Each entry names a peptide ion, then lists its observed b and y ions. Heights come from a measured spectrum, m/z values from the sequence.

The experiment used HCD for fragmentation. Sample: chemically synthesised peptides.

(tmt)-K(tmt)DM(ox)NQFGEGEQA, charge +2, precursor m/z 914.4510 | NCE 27
```
218.114 [140] [y2]
347.156 [20] [y3]
404.178 [30] [y4]
533.220 [30] [y5]
587.428 [90] [b1]
590.242 [120] [y6]
619.834 [230] [b6^2]
648.345 [90] [b7^2]
702.455 [290] [b2]
712.866 [619] [b8^2]
737.310 [100] [y7]
741.377 [150] [b9^2]
805.898 [759] [b10^2]
849.490 [30] [b3]
869.927 [999] [b11^2]
963.533 [50] [b4]
1091.592 [90] [b5]
1126.447 [50] [y10]
1238.660 [90] [b6]
1295.682 [20] [b7]
1424.724 [30] [b8]
1481.746 [20] [b9]
1610.788 [30] [b10]
```

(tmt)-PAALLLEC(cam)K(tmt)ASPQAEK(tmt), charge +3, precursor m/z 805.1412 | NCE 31
```
327.223 [20] [b1]
376.276 [939] [y1]
398.260 [500] [b2]
401.237 [50] [y5^2]
469.297 [739] [b3]
505.318 [290] [y2]
576.355 [330] [y3]
582.381 [719] [b4]
658.901 [150] [y8^2]
695.465 [629] [b5]
704.414 [120] [y4]
727.944 [410] [b9^2]
738.916 [340] [y9^2]
763.462 [380] [b10^2]
801.467 [999] [y5]
803.437 [210] [y10^2]
806.978 [509] [b11^2]
808.549 [300] [b6]
```

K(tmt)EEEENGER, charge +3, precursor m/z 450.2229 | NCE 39
```
175.119 [999] [y1]
244.158 [80] [b2^2]
304.162 [80] [y2]
308.679 [40] [b3^2]
361.183 [729] [y3]
373.200 [50] [b4^2]
475.226 [619] [y4]
487.308 [869] [b2]
604.269 [350] [y5]
616.350 [380] [b3]
733.311 [140] [y6]
745.393 [170] [b4]
862.354 [70] [y7]
```

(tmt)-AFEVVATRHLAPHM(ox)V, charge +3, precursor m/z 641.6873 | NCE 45
```
118.086 [30] [y1]
265.122 [170] [y2]
301.207 [350] [b1]
402.181 [90] [y3]
448.276 [250] [b2]
552.324 [859] [b8^2]
577.318 [769] [b3]
620.854 [999] [b9^2]
676.387 [609] [b4]
677.396 [769] [b10^2]
712.914 [549] [b11^2]
761.441 [40] [b12^2]
775.455 [260] [b5]
846.492 [170] [b6]
947.540 [80] [b7]
1240.700 [90] [b9]
```

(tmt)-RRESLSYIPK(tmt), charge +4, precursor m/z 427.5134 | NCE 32
```
237.168 [380] [y2^2]
271.690 [30] [b2^2]
320.193 [60] [b6^3]
374.547 [40] [b7^3]
376.276 [300] [y1]
436.269 [20] [b5^2]
473.328 [999] [y2]
479.785 [300] [b6^2]
561.317 [659] [b7^2]
617.859 [60] [b8^2]
1121.626 [10] [b7]
```

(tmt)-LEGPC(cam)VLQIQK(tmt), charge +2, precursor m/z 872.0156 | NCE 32
```
343.254 [579] [b1]
376.276 [619] [y1]
472.297 [999] [b2]
504.334 [649] [y2]
529.318 [380] [b3]
607.860 [50] [y8^2]
617.418 [470] [y3]
626.371 [20] [b4]
636.371 [30] [y9^2]
700.892 [30] [y10^2]
745.477 [460] [y4]
786.402 [220] [b5]
858.561 [460] [y5]
885.470 [440] [b6]
957.629 [130] [y6]
998.554 [450] [b7]
1117.660 [50] [y7]
1126.613 [509] [b8]
1214.713 [280] [y8]
1239.697 [310] [b9]
1271.734 [659] [y9]
1367.755 [220] [b10]
1400.777 [400] [y10]
```

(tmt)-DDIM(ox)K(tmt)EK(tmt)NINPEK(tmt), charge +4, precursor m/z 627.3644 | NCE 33
```
301.689 [200] [y3^2]
345.197 [200] [b1]
376.276 [333] [y1]
460.224 [400] [b2]
505.318 [133] [y2]
559.986 [133] [b8^3]
596.371 [133] [y9^3]
597.681 [133] [b9^3]
602.371 [999] [y3]
635.695 [400] [b10^3]
650.903 [67] [y7^2]
683.078 [67] [y11^3]
715.424 [67] [y8^2]
716.414 [333] [y4]
829.498 [67] [y5]
1066.087 [67] [b12^2]
```

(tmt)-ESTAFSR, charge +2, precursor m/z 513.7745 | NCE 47
```
175.119 [999] [y1]
262.151 [100] [y2]
359.213 [370] [b1]
409.219 [80] [y3]
446.245 [170] [b2]
480.257 [80] [y4]
547.292 [539] [b3]
581.304 [70] [y5]
618.330 [559] [b4]
668.336 [210] [y6]
765.398 [90] [b5]
```